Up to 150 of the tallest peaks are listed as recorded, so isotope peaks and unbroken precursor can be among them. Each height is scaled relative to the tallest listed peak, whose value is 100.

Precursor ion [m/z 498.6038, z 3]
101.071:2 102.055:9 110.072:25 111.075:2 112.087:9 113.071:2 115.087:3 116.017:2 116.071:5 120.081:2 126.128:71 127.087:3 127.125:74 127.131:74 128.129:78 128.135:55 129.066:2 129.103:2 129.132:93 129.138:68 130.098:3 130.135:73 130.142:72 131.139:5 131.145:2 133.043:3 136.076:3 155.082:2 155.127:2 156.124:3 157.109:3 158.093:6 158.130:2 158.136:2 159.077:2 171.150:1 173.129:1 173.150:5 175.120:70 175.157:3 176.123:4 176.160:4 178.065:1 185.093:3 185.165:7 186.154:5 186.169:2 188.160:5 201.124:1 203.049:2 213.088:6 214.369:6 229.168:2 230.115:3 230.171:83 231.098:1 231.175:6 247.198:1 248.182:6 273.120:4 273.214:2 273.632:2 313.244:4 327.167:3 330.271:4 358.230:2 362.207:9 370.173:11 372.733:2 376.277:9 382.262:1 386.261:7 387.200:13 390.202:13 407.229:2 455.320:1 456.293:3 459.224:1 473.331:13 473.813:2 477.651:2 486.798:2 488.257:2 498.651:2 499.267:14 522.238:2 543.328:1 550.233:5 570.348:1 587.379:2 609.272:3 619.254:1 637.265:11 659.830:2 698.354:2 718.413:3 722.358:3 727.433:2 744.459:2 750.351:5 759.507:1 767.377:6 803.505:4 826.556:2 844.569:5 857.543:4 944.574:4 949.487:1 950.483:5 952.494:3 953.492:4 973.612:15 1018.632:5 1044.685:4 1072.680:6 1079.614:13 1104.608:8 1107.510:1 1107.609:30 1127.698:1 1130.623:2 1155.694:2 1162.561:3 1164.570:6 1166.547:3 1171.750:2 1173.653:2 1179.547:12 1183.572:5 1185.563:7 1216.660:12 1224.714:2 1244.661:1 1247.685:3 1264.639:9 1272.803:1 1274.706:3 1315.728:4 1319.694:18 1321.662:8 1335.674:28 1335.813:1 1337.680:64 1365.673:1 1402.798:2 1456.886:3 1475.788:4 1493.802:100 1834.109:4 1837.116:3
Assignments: 112.087 = immonium R-NH3, 126.128 = reporter, 127.125 = reporter, 127.131 = reporter, 128.129 = reporter, 128.135 = reporter, 129.132 = reporter, 129.138 = reporter, 130.135 = reporter, 130.142 = reporter, 131.139 = reporter, 131.145 = reporter, 133.043 = immonium C(cam), 157.109 = y1-H2O, 158.093 = y1-NH3, 175.120 = y1, 176.123 = y1 isotope, 230.171 = cleaved tag, 231.175 = cleaved tag isotope, 273.120 = y2-NH3, 362.207 = a1, 370.173 = y3-NH3, 372.733 = y4++, 387.200 = y3, 390.202 = b1, 522.238 = a2, 550.233 = b2, 570.348 = int(K[TMT6plex]PD), 609.272 = a3, 619.254 = b3-H2O, 637.265 = b3, 718.413 = int(C[Carbamidomethyl]SIK[TMT6plex]), 722.358 = a4, 727.433 = y4-NH3, 744.459 = y4, 750.351 = b4, 857.543 = y5, 944.574 = y6, 1079.614 = a5, 1104.608 = y7, 1107.609 = b5, 1319.694 = b7, 1493.802 = precursor
Proposed sequence: [TMT6plex]-C[Carbamidomethyl]C[Carbamidomethyl]SIK[TMT6plex]PDR
Confidence in the match: 99%
Not ruled out: none
Theoretical neutral mass: 1492.7896 Da; Bond coverage: 6 of 7; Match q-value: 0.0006; Source protein: Palmitoyltransferase ZDHHC3 (ZDHHC3, Q9NYG2); Protein positions: 132-139; Neutral mass: 1492.790 Da

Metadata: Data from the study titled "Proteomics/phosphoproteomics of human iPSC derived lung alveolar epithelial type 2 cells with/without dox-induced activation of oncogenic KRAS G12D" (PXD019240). Sample: Homo sapiens. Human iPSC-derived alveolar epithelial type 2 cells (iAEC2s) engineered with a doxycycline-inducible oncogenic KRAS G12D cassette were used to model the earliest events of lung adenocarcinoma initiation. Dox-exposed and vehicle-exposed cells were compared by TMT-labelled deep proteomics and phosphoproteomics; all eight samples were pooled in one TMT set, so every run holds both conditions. Digest: trypsin. Instrument = Q Exactive HF-X. Where isotope peaks gave a fragment's charge, it was converted to its singly charged m/z.